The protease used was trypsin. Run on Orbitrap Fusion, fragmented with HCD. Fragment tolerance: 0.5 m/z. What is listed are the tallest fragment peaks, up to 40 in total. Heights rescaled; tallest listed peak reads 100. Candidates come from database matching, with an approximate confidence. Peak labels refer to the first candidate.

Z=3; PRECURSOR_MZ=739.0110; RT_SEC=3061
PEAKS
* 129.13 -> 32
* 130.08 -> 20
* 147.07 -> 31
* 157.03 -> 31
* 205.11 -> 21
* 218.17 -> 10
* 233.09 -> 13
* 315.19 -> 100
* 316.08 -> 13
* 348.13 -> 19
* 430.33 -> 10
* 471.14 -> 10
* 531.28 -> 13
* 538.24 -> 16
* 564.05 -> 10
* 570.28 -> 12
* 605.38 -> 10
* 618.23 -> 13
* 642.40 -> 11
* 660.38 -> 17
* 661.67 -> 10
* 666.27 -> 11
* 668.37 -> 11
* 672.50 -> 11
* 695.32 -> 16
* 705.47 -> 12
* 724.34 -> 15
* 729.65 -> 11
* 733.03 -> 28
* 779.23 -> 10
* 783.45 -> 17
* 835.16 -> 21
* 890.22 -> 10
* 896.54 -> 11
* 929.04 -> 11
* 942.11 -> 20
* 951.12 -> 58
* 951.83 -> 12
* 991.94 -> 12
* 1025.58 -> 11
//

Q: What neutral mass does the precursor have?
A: (m/z − 1.00728) × 3 = 2214.011 Da.

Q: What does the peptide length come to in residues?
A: Length: 20 residues.

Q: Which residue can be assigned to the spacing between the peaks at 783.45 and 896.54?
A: A difference of 113.09 is observed; it matches leucine or isoleucine (L/I), residue mass 113.08.

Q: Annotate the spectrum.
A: 129.13 = y1-H2O | 147.07 = y1 | 205.11 = a2 | 218.17 = y2 | 233.09 = b2 | 315.19 = y3 | 348.13 = b3 | 430.33 = y4 | 531.28 = y5 | 570.28 = y10++ | 642.40 = b6-H2O | 660.38 = b6 | 661.67 = y18+++ | 668.37 = y6 | 733.03 = prec-H2O+++ | 783.45 = y7 | 835.16 = y15++ | 896.54 = y8 | 942.11 = b17-H2O++ | 951.12 = b17++ | 991.94 = y18++ | 1025.58 = y9

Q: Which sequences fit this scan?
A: TMDAKLEDTANELDHTDPAK, high

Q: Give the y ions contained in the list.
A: y1, y2, y3, y4, y5, y6, y7, y8, y9, y10, y15 and y18.

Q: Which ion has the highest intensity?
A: At m/z 315.19 the ion is y3, which denotes the last 3 residues (PAK), charge 1+.